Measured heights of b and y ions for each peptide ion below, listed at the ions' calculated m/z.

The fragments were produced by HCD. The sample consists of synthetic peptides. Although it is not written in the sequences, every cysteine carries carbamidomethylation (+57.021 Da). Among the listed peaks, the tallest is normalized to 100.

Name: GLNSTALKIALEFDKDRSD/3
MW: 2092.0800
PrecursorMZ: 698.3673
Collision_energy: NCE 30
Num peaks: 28
134.045 13 y1
171.113 52 b2
285.156 19 b3
310.654 12 y5^2
368.167 5 y6^2
372.188 11 b4
377.178 17 y3
441.701 21 y7^2
492.205 24 y4
506.223 10 y8^2
562.765 11 y9^2
598.283 27 y10^2
620.300 36 y5
654.825 25 y11^2
718.873 41 y12^2
735.327 30 y6
775.415 34 y13^2
810.933 53 y14^2
861.457 55 y15^2
882.395 41 y7
904.973 72 y16^2
961.995 100 y17^2
969.573 10 b10
1011.438 33 y8
1124.522 17 y9
1195.559 41 y10
1308.643 14 y11
1436.738 7 y12

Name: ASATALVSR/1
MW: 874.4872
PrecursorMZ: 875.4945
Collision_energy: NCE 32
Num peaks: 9
175.119 100 y1
262.151 23 y2
331.161 17 b4
361.219 16 y3
402.198 90 b5
474.303 13 y4
515.282 78 b6
545.341 17 y5
614.351 22 b7

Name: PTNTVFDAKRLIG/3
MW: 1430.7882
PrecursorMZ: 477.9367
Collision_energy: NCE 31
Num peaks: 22
189.123 8 y2
199.108 29 b2
293.705 4 y5^2
313.151 14 b3
329.224 99 y6^2
386.737 11 y7^2
414.198 33 b4
458.309 21 y4
460.272 30 y8^2
509.806 24 y9^2
513.267 14 b5
560.330 29 y10^2
586.404 25 y5
617.351 69 y11^2
622.343 5 b11^2
657.441 31 y6
667.875 100 y12^2
772.468 53 y7
775.362 11 b7
919.536 78 y8
1018.604 21 y9
1119.652 9 y10

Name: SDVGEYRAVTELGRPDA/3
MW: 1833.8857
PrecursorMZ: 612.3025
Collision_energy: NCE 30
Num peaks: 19
203.066 19 b2
302.135 9 y3
359.156 1 b4
429.719 1 y8^2
439.704 1 b8^2
515.257 17 y5
592.823 2 y11^2
628.341 13 y6
674.354 21 y12^2
738.876 11 y13^2
757.384 7 y7
767.386 100 y14^2
816.921 36 y15^2
858.432 13 y8
874.434 5 y16^2
878.400 5 b8
977.469 4 b9
1078.516 1 b10
1207.559 2 b11

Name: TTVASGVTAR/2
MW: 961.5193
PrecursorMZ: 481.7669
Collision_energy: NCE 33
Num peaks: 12
175.119 8 y1
203.103 29 b2
246.156 2 y2
302.171 7 b3
347.204 5 y3
373.208 4 b4
446.272 3 y4
503.294 32 y5
590.326 70 y6
661.363 100 y7
760.431 64 y8
861.479 3 y9

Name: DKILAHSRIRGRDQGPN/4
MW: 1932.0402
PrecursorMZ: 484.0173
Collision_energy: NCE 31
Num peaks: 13
133.061 3 y1
230.114 4 y2
244.129 8 b2
357.213 4 b3
415.194 3 y4
464.912 1 y12^3
468.616 2 b12^3
488.591 7 y13^3
506.959 6 b13^3
526.285 52 y14^3
563.980 100 y15^3
606.678 3 y16^3
732.382 1 y13^2